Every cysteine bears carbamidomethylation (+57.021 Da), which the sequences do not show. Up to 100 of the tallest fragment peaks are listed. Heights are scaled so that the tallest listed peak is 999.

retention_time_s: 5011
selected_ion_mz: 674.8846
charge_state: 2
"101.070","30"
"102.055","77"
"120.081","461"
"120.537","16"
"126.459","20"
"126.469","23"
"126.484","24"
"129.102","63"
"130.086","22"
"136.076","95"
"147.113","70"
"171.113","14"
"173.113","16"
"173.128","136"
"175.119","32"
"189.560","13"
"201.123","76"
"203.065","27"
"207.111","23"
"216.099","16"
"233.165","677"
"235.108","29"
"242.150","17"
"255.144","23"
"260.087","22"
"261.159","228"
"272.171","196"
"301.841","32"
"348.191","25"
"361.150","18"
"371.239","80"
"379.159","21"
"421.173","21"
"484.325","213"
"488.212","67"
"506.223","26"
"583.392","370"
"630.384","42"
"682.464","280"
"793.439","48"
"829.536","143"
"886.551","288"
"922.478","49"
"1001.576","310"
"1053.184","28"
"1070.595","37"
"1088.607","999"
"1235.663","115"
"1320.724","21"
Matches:
1) IFSN(deam)GFVVLVPR, probability 0.99
Mods: deamidation on N4
Monoisotopic mass: 1347.7551 Da
Share of listed intensity explained: 81%
From protein: Chromosome disjunction protein 3 (SMACR_02796, A0A8S9A0Y7)
Species: Sordaria macrospora
Marked peaks: [(120.081, "F immonium"), (175.119, "y1+"), (203.065, "internal-SN(deam)"), (207.111, "internal-FS-CO"), (233.165, "a2+"), (235.108, "internal-FS"), (255.144, "y2-NH3+"), (260.087, "internal-SN(deam)G"), (261.159, "b2+"), (272.171, "y2+"), (348.191, "b3+"), (371.239, "y3+"), (484.325, "y4+"), (583.392, "y5+"), (682.464, "y6+"), (829.536, "y7+"), (886.551, "y8+"), (1001.576, "y9+"), (1070.595, "y10-H2O+"), (1088.607, "y10+"), (1235.663, "y11+")]

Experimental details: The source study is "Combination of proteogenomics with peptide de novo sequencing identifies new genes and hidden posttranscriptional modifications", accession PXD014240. The sample originates from Sordaria macrospora. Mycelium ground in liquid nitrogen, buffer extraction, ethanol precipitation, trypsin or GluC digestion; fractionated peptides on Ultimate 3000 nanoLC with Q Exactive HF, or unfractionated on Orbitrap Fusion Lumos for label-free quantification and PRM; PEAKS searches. Conditions of this sample: strain: R19027 (wild type); genotype: wild type; genome: PRJNA391581; material: mycelium; time: 7 days; medium: BMM liquid medium; method: trypsin digestion, pH 8. Cleavage enzyme: trypsin.